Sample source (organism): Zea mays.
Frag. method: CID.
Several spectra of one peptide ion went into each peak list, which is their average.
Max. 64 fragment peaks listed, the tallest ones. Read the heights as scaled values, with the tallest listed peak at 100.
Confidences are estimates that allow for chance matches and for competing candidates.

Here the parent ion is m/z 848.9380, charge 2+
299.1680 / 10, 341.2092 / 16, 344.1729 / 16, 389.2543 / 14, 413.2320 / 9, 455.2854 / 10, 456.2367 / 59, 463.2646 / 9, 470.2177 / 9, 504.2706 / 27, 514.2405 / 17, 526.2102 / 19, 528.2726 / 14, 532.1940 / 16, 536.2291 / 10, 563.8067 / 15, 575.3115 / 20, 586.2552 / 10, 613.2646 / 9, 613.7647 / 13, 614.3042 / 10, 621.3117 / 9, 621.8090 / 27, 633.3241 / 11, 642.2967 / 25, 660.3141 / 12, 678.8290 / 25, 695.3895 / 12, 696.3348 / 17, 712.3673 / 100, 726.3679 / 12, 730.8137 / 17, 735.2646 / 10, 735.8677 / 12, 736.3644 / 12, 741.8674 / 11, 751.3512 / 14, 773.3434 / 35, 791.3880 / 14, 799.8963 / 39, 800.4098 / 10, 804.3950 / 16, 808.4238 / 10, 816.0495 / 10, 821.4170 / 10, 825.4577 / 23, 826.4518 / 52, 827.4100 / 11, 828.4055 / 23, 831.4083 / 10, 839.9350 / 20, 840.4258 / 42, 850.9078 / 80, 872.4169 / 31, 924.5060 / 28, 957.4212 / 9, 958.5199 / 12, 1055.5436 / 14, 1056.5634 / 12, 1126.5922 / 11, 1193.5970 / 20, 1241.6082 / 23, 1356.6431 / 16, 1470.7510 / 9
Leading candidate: VQIDDAMVLHADTIR [0.99]
Mods: none; Elemental formula: C72H121N21O24S; Calculated monoisotopic mass: 1695.8614 Da; Share of listed intensity explained: 53%; Bond coverage: 10 of 14
Peak assignments: 341.2092 (b3), 389.2543 (y3), 413.2320 (y7(2+)), 456.2367 (b4), 504.2706 (y4), 528.2726 (y9(2+)), 563.8067 (y10(2+)), 575.3115 (y5), 614.3042 (a6), 621.3117 (y11(2+)), 642.2967 (b6), 678.8290 (y12(2+)), 696.3348 (b13-18(2+)), 712.3673 (y6), 726.3679 (y13-18(2+)), 773.3434 (b7), 808.4238 (y7-17), 825.4577 (y7), 839.9350 (precursor-18(2+)), 840.4258 (precursor-17(2+)), 872.4169 (b8), 924.5060 (y8), 1055.5436 (y9), 1056.5634 (y9 isotope), 1126.5922 (y10), 1193.5970 (b11), 1241.6082 (y11), 1356.6431 (y12)